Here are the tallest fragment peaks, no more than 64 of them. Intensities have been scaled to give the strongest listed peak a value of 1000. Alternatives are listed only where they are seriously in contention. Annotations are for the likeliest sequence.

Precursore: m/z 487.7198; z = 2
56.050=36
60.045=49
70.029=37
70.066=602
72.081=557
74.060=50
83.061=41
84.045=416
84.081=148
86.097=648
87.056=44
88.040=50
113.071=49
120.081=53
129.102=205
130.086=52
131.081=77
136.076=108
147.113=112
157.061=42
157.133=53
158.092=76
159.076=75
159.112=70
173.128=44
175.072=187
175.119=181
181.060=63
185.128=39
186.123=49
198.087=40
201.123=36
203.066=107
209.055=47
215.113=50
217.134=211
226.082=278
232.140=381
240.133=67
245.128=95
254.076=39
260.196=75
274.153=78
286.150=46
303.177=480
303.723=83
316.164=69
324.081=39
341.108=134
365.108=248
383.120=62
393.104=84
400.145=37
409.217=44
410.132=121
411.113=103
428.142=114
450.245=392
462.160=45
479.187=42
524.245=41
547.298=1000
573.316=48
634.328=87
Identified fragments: y1 +R (175.119) | y2 +G (232.140) | y3 +A (303.177) | y4 +F (450.245) | y5 +P (547.298) | y5^2 (274.153) | y6 +S (634.328) | b2 +[Gln->pyro-Glu]-QN (226.082) | b3 +D (341.108) | b4 +S (428.142) | y1-NH3 (158.092) | y2-NH3 (215.113) | y3-NH3 (286.150) | b2-NH3 (209.055) | b3-NH3 (324.081) | b4-H2O (410.132) | b4-NH3 (411.113) | a1 (84.045) | a2 (198.087) | a4 (400.145) | internal-DS-CO (175.072) | internal-DS (203.066) | internal-PF-CO (217.134) | internal-PF (245.128) | internal-PFA (316.164) | imm. S (60.045) | imm. P (70.066) | imm. N (87.056) | imm. D (88.040) | imm. F (120.081)
Peptide call: [Gln->pyro-Glu]-QNDSPFAGR
Probability: 0.99
Could also be: none found
Mods: cyclisation to pyroglutamate on the N-terminus
Theoretical neutral mass: 973.4254 Da
Precursor mass error: -0.3 ppm
Share of listed intensity explained: 62%
Cleavages seen: 7 of 8
Protein's organism: Fructobacillus tropaeoli
Observed mass: 973.425 Da
Residues whose order the peaks leave open: Q1-N2

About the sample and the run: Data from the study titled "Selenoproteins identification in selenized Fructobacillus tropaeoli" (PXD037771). Organism(s): Fructobacillus tropaeoli. Experimental condition: strain: CRL 2034; material: cell-free extract; medium: MRSf; time: 24 h growth; extract: size-exclusion chromatography selenium peak fraction, trypsin digest. Peptides were generated by digestion with trypsin. MS instrument: Q Exactive HF | fragmentation: HCD.